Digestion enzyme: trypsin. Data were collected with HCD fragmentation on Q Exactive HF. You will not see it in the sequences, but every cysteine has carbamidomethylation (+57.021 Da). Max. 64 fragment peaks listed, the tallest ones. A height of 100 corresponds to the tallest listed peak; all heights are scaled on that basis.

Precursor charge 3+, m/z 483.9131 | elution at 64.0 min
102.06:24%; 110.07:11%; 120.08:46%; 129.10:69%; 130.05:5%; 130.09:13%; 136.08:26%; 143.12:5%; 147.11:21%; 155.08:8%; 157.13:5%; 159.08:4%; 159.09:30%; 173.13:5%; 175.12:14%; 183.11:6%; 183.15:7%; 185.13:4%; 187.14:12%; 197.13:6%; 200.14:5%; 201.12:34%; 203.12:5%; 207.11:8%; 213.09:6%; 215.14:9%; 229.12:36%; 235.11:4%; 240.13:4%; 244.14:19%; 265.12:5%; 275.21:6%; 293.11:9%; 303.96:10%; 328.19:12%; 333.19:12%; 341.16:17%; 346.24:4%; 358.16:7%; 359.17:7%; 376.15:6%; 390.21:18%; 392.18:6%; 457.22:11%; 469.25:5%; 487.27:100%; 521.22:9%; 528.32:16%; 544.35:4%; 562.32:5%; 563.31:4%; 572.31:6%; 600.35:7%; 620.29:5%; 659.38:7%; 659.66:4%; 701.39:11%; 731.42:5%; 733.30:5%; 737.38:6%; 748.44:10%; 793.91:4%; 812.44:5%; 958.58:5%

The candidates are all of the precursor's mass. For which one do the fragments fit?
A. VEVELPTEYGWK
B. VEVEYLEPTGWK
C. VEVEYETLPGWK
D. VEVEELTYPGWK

C
Matched b and y ions per candidate: 7 for A, 7 for B, 11 for C and 8 for D.

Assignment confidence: near certain
Fragment matches:
102.06  imm(E)
129.10  y1-H2O
130.09  y1-NH3
136.08  imm(Y)
147.11  y1
155.08  internal PG
159.09  imm(W)
187.14  internal TL-CO
197.13  internal TL-H2O
201.12  a2
215.14  internal TL
229.12  b2
244.14  y4(2+)
265.12  internal EY-CO
293.11  internal EY
328.19  b3
333.19  y2
341.16  internal PGW
358.16  internal EVE
390.21  y3
392.18  internal VEY
457.22  b4
469.25  y4-H2O
487.27  y4
521.22  internal EVEY
600.35  y5
620.29  b5
701.39  y6